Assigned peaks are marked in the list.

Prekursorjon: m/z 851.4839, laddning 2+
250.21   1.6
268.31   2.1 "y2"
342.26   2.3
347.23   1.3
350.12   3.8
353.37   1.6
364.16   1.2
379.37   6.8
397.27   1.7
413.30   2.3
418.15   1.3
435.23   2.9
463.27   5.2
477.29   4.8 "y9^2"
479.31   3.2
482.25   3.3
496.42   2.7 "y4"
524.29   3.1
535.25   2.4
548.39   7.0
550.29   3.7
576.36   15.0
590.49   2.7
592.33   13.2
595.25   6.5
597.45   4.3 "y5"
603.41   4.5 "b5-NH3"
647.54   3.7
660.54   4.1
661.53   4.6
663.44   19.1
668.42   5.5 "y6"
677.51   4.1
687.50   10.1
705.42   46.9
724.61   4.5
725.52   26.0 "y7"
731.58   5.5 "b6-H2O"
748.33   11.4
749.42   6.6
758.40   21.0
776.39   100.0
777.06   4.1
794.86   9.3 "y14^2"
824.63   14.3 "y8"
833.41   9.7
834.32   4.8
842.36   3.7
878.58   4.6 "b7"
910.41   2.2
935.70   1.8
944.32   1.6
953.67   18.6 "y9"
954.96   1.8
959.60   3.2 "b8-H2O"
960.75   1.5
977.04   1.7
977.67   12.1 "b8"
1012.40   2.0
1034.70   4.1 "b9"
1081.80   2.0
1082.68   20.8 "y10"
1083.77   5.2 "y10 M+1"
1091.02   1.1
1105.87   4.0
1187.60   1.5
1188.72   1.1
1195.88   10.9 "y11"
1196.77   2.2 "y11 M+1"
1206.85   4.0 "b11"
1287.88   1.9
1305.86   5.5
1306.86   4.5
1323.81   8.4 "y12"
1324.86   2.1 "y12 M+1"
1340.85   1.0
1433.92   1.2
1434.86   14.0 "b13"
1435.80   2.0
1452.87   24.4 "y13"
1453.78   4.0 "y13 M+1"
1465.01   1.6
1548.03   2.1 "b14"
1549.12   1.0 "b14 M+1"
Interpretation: LK(+8.01)EQLEEVGATVEIK(+8.01)
Probability: 0.50
Other possibilities: LK(+8.01)EQLEEVGATVELK(+8.01) (0.50)
Observed mass: 1700.953 Da

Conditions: The analysed material came from Staphylococcus aureus subsp. aureus str. Newman. Sample conditions: strain: Newman; material: cells; medium: chemically defined medium without methionine; treatment: methionine addition after methionine deprivation; dose: 10 mM methionine. Enzyme: trypsin. Expect fragment mass errors of up to 0.5 m/z.